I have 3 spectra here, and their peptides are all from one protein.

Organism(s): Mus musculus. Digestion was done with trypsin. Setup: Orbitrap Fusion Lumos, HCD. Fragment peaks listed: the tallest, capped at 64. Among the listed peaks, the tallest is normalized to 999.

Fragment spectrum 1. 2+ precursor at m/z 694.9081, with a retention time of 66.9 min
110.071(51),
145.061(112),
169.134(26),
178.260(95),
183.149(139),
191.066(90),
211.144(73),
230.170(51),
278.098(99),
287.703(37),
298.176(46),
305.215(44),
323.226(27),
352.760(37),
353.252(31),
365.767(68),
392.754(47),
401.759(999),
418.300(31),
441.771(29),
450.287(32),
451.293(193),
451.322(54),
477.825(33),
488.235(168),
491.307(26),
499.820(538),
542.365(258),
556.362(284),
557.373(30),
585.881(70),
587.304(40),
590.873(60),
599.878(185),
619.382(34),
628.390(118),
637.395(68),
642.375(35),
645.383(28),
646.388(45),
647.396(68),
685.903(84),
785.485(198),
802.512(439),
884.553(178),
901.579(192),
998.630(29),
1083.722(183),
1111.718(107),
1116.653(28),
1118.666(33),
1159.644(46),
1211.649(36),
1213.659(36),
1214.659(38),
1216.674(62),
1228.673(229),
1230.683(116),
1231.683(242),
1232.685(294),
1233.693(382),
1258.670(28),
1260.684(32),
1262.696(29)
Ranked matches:
#1 [+304.2071]-LRLDVPISGD - 99%
Peak assignments: 191.066: y2 | 278.098: y3 | 488.235: y5 | 587.304: y6 | 418.300: b1 | 802.512: b4 | 901.579: b5 | 451.293: b5(2+) | 998.630: b6 | 499.820: b6(2+) | 1111.718: b7 | 556.362: b7(2+) | 599.878: b8(2+) | 628.390: b9(2+) | 557.373: b2-NH3 | 785.485: b4-NH3 | 884.553: b5-NH3 | 491.307: b6-NH3(2+) | 590.873: b8-H2O(2+) | 619.382: b9-H2O(2+) | 1083.722: a7 | 685.903: p-H2O(2+) | 145.061: int SG | 183.149: int PI-CO | 211.144: int PI | 298.176: int PIS | 305.215: cleaved tag

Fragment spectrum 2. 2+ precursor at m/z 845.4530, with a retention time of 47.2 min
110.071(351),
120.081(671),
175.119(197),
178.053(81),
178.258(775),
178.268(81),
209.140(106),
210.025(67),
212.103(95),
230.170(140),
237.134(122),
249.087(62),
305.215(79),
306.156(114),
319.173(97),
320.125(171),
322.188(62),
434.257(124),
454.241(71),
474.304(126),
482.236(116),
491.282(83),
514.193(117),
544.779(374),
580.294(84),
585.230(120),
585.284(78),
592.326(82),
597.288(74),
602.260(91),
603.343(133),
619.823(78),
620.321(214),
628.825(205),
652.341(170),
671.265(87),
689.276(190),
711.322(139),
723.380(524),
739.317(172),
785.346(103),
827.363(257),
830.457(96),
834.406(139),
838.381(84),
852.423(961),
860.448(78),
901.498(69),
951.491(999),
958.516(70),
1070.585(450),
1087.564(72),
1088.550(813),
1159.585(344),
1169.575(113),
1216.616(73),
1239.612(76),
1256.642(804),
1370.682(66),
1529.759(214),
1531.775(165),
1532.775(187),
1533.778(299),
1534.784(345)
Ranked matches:
#1 [+304.2071]-EGQ[+0.9840]PLAGEEVSIR - 99%
Peak assignments: 175.119: y1 | 474.304: y4 | 603.343: y5 | 860.448: y8 | 1070.585: y10 | 1256.642: y12 | 628.825: y12(2+) | 434.257: b1 | 491.282: b2 | 620.321: b3 | 830.457: b5 | 901.498: b6 | 958.516: b7 | 1087.564: b8 | 1239.612: y12-NH3 | 619.823: y12-H2O(2+) | 592.326: a3 | 597.288: int PLAGEE | 305.215: cleaved tag

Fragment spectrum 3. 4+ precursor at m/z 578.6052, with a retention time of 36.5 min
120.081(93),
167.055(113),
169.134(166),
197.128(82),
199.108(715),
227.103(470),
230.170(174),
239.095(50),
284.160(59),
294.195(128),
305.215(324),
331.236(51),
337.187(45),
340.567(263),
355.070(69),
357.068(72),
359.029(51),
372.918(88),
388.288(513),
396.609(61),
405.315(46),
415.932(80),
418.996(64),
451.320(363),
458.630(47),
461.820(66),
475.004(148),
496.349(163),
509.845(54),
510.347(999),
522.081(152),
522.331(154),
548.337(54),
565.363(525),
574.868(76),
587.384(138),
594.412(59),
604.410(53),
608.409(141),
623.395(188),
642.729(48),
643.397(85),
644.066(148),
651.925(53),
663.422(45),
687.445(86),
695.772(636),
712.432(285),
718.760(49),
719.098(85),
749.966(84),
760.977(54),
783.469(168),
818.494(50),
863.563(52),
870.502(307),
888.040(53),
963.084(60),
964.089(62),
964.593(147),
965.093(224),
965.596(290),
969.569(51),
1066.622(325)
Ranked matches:
#1 PEPGK[+304.2071]K[+304.2071]PVSAFNK[+304.2071] - 99%
Peak assignments: 451.320: y1 | 565.363: y2 | 712.432: y3 | 783.469: y4 | 870.502: y5 | 969.569: y6 | 1066.622: y7 | 749.966: y8(2+) | 663.422: y10(3+) | 695.772: y11(3+) | 522.081: y11(4+) | 227.103: b2 | 623.395: b6(2+) | 415.932: b6(3+) | 548.337: y2-NH3 | 199.108: a2 | 169.134: int PV-CO | 197.128: int PV | 284.160: int PVS | 587.384: int PGK[+304.2071] | 120.081: Imm-F | 305.215: cleaved tag | 522.331: y11(4+) isotope

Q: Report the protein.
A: Myosin-binding protein C, cardiac-type (Mybpc3, O70468).

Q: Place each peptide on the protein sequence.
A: PEPGKKPVSAFNK (2-14), LRLDVPISGD (663-672), EGQPLAGEEVSIR (1006-1018).

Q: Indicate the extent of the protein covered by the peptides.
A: Residues covered: 36; residues in the protein: 1270; coverage: 3%.